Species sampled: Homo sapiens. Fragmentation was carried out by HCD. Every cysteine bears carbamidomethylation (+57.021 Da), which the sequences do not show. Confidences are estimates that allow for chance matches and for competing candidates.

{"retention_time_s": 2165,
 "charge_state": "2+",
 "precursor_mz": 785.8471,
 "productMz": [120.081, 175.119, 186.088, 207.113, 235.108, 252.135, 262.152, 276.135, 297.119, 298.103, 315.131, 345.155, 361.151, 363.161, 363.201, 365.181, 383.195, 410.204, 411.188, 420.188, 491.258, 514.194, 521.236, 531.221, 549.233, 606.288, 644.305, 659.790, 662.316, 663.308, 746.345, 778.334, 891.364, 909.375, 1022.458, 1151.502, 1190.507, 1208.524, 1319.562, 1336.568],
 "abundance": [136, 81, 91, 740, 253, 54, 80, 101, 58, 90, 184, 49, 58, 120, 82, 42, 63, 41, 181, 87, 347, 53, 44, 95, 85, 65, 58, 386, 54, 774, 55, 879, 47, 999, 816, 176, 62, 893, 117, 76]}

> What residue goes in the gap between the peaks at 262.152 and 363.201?
That is a gap of 101.049, so it matches threonine (T) (residue mass 101.048).

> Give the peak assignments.
175.119 [y1], 262.152 [y2], 363.201 [y3], 491.258 [y4], 606.288 [y5], 663.308 [y6], 778.334 [y7], 909.375 [y8], 1022.458 [y9], 1151.502 [y10], 1208.524 [y11], 235.108 [b2], 420.188 [b4], 549.233 [b5], 662.316 [b6], 1190.507 [y11-H2O], 1319.562 [y12-NH3], 659.790 [y12-H2O^2], 345.155 [b3-H2O], 531.221 [b5-H2O], 644.305 [b6-H2O], 891.364 [b8-NH3], 207.113 [a2], 521.236 [a5], 186.088 [internal QG], 276.135 [internal FQ], 297.119 [internal QGE-H2O], 315.131 [internal QGE], 120.081 [imm. F]

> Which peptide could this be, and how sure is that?
SFQGELMDGDQTSR
Est. probability: 0.99
Also possible: none close

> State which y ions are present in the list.
y1, y2, y3, y4, y5, y6, y7, y8, y9, y10 and y11.

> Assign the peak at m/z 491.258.
At m/z 491.258 the ion is y4, which denotes the last 4 residues (QTSR), charge 1+.

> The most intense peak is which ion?
m/z 909.375 represents y8, namely the last 8 residues (MDGDQTSR), charge 1+.